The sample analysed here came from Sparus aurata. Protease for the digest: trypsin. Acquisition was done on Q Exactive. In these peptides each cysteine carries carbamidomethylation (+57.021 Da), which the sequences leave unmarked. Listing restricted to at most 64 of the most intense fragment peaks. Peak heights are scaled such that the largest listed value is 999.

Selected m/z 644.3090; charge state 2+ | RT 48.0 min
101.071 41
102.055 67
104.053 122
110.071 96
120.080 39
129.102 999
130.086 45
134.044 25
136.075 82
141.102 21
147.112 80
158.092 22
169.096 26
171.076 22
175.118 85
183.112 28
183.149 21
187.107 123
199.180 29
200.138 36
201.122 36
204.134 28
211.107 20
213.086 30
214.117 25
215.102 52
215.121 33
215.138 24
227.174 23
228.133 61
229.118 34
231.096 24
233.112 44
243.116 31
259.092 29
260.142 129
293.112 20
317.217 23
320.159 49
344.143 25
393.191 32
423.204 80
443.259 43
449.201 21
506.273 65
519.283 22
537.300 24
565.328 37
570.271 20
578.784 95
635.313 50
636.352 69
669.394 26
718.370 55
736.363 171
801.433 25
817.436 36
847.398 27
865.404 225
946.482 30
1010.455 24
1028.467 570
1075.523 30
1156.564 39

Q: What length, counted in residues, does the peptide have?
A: The peptide is 10 residues long.

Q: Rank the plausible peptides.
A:
* MKYETELSMR, confident

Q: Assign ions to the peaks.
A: 175.118 [y1], 393.191 [y3], 506.273 [y4], 635.313 [y5], 736.363 [y6], 865.404 [y7], 1028.467 [y8], 1156.564 [y9], 578.784 [y9++], 260.142 [b2], 423.204 [b3], 158.092 [y1-NH3], 847.398 [y7-H2O], 1010.455 [y8-H2O], 570.271 [y9-NH3++], 243.116 [b2-NH3], 183.112 [internal-LS-H2O], 201.122 [internal-LS], 213.086 [internal-ET-H2O], 231.096 [internal-ET], 293.112 [internal-YE], 102.055 [immonium E], 104.053 [immonium M], 136.075 [immonium Y]

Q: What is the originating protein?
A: Keratin 99 (LOC115581206, A0A671TU92), residues 254 to 263.